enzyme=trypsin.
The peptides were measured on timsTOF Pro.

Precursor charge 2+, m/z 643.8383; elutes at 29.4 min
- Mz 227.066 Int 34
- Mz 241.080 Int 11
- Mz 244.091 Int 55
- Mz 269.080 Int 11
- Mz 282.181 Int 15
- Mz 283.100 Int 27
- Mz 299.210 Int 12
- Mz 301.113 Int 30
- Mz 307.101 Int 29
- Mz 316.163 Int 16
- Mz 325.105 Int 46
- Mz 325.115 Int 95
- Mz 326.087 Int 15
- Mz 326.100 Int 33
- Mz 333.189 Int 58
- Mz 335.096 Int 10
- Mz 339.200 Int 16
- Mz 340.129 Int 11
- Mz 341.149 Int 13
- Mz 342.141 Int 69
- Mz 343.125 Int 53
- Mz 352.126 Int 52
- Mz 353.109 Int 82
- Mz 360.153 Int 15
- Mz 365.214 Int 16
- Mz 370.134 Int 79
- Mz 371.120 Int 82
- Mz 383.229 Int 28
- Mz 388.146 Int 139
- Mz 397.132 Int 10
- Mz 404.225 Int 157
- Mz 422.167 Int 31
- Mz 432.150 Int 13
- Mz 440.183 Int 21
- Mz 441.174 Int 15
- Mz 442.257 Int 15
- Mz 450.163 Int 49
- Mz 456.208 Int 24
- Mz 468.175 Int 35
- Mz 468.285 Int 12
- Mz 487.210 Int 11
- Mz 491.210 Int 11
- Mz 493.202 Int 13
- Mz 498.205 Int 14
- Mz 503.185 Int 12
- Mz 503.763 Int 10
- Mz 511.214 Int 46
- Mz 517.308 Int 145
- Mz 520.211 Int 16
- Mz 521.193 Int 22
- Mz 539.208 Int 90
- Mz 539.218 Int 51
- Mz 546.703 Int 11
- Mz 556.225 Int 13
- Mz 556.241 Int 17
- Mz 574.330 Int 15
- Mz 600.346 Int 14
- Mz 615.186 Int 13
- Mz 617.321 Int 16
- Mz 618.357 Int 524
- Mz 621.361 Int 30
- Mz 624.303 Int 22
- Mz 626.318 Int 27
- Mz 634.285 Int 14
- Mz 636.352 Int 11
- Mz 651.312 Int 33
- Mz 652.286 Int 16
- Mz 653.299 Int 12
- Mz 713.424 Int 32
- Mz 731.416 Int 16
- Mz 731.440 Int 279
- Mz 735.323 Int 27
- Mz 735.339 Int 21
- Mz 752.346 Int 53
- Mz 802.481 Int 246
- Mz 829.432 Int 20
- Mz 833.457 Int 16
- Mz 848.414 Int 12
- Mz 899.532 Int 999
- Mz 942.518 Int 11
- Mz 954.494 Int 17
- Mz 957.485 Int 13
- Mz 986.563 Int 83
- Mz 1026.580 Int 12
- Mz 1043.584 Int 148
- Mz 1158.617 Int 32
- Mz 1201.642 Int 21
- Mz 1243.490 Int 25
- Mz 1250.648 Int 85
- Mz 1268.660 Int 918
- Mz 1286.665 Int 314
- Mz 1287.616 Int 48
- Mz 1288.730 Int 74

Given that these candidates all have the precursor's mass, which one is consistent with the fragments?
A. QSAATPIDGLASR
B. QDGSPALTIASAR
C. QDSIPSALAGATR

B, i.e. QDGSPALTIASAR. The b and y ions that match come to 4 for A, 15 for B and 4 for C.

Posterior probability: 99%
Fragment assignments: 899.532 y9, 618.357 y6, 1286.665 parent, 731.440 y7, 802.481 y8, 404.225 y4, 1043.584 y11, 517.308 y5, 388.146 b4, 539.208 b6-NH3, 986.563 y10, 371.120 b4-NH3, 370.134 b4-H2O, 333.189 y3, 244.091 b2, 468.175 b5-NH3, 227.066 b2-NH3, 651.312 b7-H2O, 1158.617 y12, 713.424 y7-H2O, 301.113 b3, 383.229 PALT internal, 283.100 b3-H2O, 954.494 b10, 556.241 b6, 316.163 y3-NH3, 652.286 b7-NH3, 360.153 a4, 282.181 PAL internal, 600.346 y6-H2O